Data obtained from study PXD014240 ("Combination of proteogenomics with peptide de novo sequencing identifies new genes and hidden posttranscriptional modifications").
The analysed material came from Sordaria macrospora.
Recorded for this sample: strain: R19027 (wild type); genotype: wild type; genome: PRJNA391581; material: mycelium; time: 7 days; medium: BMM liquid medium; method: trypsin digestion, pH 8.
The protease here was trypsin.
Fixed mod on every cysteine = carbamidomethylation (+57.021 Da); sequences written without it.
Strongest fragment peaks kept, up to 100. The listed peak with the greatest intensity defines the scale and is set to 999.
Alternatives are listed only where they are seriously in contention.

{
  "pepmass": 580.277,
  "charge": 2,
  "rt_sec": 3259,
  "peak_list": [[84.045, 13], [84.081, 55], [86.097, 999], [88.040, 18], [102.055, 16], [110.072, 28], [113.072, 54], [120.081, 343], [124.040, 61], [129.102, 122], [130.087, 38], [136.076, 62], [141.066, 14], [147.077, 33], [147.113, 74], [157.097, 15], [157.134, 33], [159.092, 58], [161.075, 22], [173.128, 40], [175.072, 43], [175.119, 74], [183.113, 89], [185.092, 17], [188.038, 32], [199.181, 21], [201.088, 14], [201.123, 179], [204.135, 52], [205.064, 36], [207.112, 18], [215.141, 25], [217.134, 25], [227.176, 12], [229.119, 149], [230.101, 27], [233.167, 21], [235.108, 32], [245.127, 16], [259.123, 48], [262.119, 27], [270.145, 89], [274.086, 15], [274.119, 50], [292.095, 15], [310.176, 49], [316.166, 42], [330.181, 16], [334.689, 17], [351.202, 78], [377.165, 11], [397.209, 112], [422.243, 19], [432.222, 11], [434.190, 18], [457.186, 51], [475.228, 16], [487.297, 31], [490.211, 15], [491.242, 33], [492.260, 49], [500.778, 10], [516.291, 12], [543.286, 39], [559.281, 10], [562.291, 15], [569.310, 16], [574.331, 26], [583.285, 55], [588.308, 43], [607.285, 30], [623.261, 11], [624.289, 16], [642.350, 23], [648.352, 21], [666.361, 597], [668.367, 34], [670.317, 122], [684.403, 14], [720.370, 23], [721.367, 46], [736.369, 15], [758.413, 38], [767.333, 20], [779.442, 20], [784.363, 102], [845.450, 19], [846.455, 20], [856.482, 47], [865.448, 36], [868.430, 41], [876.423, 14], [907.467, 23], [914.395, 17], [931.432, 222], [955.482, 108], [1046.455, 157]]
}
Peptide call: LDFNSWSYK
Estimated probability: 0.99
Modified residues: none
Formula: C55H74N12O16
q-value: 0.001
Species: Sordaria macrospora
Cleavage: one end was not made by the enzyme
Annotated peaks:
- y1, 147.113
- y2, 310.176
- y3, 397.209
- y4, 583.285
- y5, 670.317
- y6, 784.363
- y7, 931.432
- y8, 1046.455
- b2, 229.119
- y1-H2O, 129.102
- y1-NH3, 130.087
- y6-NH3, 767.333
- a2, 201.123
- int(FN), 262.119
- int(SW), 274.119
- imm K-NH3, 84.081
- imm L/I, 86.097
- imm D, 88.040
- imm F, 120.081
- imm Y, 136.076
- imm W, 159.092